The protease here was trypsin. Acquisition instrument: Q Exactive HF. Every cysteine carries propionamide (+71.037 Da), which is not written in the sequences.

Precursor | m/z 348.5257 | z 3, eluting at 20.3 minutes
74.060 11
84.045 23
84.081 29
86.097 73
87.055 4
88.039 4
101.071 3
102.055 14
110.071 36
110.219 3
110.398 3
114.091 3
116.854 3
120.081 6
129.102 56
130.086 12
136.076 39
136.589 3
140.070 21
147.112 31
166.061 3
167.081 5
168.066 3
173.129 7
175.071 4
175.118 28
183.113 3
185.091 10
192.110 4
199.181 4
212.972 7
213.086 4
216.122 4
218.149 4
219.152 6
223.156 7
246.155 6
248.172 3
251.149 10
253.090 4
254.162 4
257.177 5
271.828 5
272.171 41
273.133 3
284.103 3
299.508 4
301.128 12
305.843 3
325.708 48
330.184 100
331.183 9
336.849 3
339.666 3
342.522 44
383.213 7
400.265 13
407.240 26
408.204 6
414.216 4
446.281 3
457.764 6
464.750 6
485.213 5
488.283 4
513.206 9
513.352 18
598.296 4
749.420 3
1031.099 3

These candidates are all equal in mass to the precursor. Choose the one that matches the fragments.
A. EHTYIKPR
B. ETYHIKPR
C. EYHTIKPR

ETYHIKPR, option B.

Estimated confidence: almost certain, 99%
Explained peaks:
| m/z | ion |
|---|---|
| 74.060 | immonium T |
| 84.045 | immonium E-H2O |
| 84.081 | immonium K-NH3 |
| 86.097 | immonium L/I |
| 102.055 | a_1 |
| 110.071 | immonium H |
| 136.076 | immonium Y |
| 136.589 | y_2++ |
| 175.118 | y_1 |
| 213.086 | b_2-H2O |
| 223.156 | HI-CO internal |
| 251.149 | HI internal |
| 254.162 | y_2-H2O |
| 257.177 | y_4++ |
| 271.828 | y_6+++ |
| 272.171 | y_2 |
| 273.133 | YH-CO internal |
| 301.128 | YH internal |
| 325.708 | y_5++ |
| 342.522 | parent-H2O+++ |
| 400.265 | y_3 |
| 407.240 | y_6++ |
| 457.764 | y_7++ |
| 513.206 | b_4-H2O |
| 513.352 | y_4 |